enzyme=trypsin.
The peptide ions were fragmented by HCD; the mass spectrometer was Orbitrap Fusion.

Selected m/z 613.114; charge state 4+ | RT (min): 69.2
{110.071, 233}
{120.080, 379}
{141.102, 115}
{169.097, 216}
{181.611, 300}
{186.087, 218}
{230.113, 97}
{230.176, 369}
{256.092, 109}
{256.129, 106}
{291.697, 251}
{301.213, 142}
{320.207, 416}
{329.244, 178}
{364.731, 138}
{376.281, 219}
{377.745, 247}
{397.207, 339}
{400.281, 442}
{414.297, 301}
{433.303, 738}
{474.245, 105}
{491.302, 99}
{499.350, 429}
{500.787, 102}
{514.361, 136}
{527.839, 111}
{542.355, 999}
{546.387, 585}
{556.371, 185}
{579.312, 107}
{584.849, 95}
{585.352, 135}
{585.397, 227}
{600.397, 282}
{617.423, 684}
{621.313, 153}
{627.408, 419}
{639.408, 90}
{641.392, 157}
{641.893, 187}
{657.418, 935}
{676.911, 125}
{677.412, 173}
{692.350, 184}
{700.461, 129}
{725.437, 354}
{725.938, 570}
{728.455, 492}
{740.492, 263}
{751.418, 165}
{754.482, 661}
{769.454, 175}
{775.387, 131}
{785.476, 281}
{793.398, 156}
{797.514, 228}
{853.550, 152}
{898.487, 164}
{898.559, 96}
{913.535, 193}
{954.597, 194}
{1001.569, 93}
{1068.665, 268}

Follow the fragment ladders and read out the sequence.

The precursor m/z of 613.114 at charge 4+ translates to a neutral mass of 2448.427 Da.

From a start of water plus a proton (19.018), the y ions read from the C-terminal end:
y1 376.281: +357.263 = K(+229.16)
y2 433.303: +57.022 = G
y3 546.387: +113.084 = L/I
y4 617.423: +71.036 = A
y5 754.482: +137.059 = H
y6 853.550: +99.068 = V
y7 954.597: +101.047 = T
Difference between MH+ and the last y ion: 1494.84 = a stretch of undetermined residues

With a proton (1.007) as the starting point, the b ladder from the N-terminus reads:
b1 329.244: +328.237 = V with the terminal +229.16
b2 400.281: +71.037 = A
b3 499.350: +99.069 = V
b4 600.397: +101.047 = T
b5 657.418: +57.021 = G
b6 728.455: +71.037 = A
b7 785.476: +57.021 = G
b8 913.535: +128.059 = Q

Across the two ladders, b 913.535 to the complement of y 954.597: 582.31 = a stretch of undetermined residues

Result: [TMT6plex]-VAVTGAGQ<gap 582.31>TVHALGK[TMT6plex], incomplete where a mass is shown. Each L may be isoleucine.

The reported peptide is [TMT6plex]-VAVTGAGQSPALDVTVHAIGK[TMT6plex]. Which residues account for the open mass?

SPALDV weighs 582.301, for the gap of 582.31.
Peptide mass: 2448.411 Da (calculated).

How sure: 99%
Peak labels:
y1 +K[TMT6plex] 376.281
y2 +G 433.303
y3 +I 546.387
y4 +A 617.423
y5 +H 754.482
y5^2 377.745
y6 +V 853.550
y7 +T 954.597
y9^2 +DV 584.849
y10^2 +L 641.392
y11^2 +A 676.911
y12^2 +P 725.437
b1 +[TMT6plex]-V 329.244
b2 +A 400.281
b3 +V 499.350
b4 +T 600.397
b5 +G 657.418
b6 +A 728.455
b7 +G 785.476
b8 +Q 913.535
b5-18 639.408
a6 700.461
internal-PA-28 141.102
internal-PA 169.097
internal-GQ 186.087
internal-TGA 230.113
internal-SPA 256.129
internal-PALD 397.207
immonium H 110.071
y9^2 iso1 585.352
y10^2 iso1 641.893
y11^2 iso1 677.412
y12^2 iso1 725.938